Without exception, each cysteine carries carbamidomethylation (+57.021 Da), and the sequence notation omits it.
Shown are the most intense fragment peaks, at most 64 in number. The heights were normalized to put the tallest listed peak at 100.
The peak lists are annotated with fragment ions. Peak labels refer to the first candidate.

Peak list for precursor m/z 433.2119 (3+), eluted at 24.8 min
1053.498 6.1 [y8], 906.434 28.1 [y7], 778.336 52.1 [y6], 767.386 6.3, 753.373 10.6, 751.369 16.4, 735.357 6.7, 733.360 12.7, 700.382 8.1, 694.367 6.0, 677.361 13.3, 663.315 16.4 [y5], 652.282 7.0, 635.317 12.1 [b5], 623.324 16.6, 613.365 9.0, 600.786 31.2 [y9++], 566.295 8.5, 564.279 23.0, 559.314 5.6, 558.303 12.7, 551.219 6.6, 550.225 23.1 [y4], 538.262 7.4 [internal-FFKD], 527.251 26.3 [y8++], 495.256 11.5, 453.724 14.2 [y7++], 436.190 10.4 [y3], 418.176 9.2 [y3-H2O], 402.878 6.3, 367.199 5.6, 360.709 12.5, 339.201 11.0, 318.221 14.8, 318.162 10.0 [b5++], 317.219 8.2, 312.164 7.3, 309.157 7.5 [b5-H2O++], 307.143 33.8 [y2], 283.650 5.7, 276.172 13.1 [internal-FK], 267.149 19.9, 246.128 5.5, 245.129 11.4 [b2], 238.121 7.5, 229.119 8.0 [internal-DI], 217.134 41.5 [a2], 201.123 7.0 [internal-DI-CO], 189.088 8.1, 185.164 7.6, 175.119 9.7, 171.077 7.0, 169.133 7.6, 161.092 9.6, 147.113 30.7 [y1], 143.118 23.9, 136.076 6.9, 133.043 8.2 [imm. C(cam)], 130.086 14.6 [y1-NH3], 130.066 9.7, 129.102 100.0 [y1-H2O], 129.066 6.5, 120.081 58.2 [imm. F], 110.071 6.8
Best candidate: PFFKDINECK
Estimated probability: 0.99
Could also be: none close
Elemental formula: C59H88N14O17S
Precursor error: -2.6 ppm
Backbone bonds with an ion: 9 of 9
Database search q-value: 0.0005
Source protein: Fibrillin-1 (Fbn1, A6HPX0)
Position in protein: 1025-1034
Protein's organism: Rattus norvegicus
Precursor neutral mass: 1296.614 Da
Stretches of unproven order: none

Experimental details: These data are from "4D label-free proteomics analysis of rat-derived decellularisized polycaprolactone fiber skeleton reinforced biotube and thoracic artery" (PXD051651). The sample was sourced from Rattus norvegicus. The sample: material: decellularized polycaprolactone fiber reinforced biotube. Proteins were proteolysed with trypsin. Data were collected with HCD fragmentation on Orbitrap Fusion.